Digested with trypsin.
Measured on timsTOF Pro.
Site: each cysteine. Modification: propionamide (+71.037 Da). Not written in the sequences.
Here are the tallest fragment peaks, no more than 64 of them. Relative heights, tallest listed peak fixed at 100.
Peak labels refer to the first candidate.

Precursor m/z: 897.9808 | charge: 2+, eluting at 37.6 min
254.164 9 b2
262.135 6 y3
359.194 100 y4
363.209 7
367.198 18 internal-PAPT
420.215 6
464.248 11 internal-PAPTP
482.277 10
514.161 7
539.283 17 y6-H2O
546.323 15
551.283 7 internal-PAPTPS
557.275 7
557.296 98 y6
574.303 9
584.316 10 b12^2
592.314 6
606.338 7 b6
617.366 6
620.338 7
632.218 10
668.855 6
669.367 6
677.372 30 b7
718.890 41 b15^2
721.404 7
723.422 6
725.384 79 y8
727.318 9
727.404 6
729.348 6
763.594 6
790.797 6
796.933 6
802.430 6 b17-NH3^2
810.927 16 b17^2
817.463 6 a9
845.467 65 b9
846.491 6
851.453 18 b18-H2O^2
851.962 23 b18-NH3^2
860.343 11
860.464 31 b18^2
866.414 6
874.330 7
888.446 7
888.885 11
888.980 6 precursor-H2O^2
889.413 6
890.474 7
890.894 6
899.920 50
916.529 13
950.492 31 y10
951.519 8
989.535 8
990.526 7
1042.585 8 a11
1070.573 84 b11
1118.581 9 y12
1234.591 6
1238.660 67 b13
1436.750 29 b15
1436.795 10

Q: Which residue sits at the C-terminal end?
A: That is glycine (G).

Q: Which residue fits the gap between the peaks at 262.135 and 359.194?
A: The spacing of 97.059 matches proline (P), whose residue mass is 97.053.

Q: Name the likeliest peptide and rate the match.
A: RPPPASAPAPQPAPTPSVG
Reliability: confident
Alternative assignments: none

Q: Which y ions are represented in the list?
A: y3, y4, y6, y8, y10 and y12.

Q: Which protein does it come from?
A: Synapsin-2 (SYN2, Q92777), residues 61 to 79.